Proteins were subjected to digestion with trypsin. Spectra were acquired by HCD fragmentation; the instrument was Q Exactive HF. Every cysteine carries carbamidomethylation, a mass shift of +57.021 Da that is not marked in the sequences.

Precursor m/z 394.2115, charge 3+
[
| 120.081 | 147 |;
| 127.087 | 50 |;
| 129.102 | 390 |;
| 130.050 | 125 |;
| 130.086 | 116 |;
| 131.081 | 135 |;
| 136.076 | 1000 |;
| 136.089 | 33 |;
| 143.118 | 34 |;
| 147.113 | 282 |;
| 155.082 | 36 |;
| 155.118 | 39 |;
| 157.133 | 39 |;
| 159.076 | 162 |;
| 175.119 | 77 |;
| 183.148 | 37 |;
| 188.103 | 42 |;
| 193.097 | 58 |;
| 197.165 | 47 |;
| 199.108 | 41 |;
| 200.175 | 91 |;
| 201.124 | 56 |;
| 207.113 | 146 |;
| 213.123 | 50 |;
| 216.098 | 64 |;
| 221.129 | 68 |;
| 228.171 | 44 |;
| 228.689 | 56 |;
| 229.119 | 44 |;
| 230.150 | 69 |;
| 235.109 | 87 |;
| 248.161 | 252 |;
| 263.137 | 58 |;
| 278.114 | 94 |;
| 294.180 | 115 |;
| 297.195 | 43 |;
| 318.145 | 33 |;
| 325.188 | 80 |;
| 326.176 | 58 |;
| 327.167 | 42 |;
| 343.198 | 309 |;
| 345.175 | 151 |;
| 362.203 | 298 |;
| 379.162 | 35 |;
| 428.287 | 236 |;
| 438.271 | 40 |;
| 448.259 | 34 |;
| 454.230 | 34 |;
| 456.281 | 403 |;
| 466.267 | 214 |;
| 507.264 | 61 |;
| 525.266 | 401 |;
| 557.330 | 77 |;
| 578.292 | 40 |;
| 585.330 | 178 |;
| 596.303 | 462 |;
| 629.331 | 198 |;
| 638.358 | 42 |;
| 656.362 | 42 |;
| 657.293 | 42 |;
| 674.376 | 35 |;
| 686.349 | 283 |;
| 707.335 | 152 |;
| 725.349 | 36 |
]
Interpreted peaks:
| m/z | ion |
|---|---|
| 147.113 | y(1)+ |
| 248.161 | y(2)+ |
| 362.203 | y(3)+ |
| 525.266 | y(4)+ |
| 263.137 | y(4)++ |
| 596.303 | y(5)+ |
| 725.349 | y(6)+ |
| 228.171 | b(2)+ |
| 343.198 | b(3)+ |
| 456.281 | b(4)+ |
| 585.330 | b(5)+ |
| 656.362 | b(6)+ |
| 129.102 | y(1)-H2O+ |
| 130.086 | y(1)-NH3+ |
| 230.150 | y(2)-H2O+ |
| 345.175 | y(3)-NH3+ |
| 578.292 | y(5)-H2O+ |
| 707.335 | y(6)-H2O+ |
| 325.188 | b(3)-H2O+ |
| 438.271 | b(4)-H2O+ |
| 200.175 | a(2)+ |
| 428.287 | a(4)+ |
| 557.330 | a(5)+ |
| 188.103 | int(NT-CO) |
| 201.124 | int(DL-CO) |
| 207.113 | int(AY-CO) |
| 216.098 | int(NT) |
| 229.119 | int(DL) |
| 235.109 | int(AY) |
| 278.114 | int(YN) |
| 379.162 | int(YNT) |
| 136.076 | Y immonium |
Match: KVDLEAYNTK
Match probability: 99%
Modified residues: none
Theoretical neutral mass: 1179.6136 Da
Neutral mass: 1179.613 Da
Order not shown by the fragments: K1-V2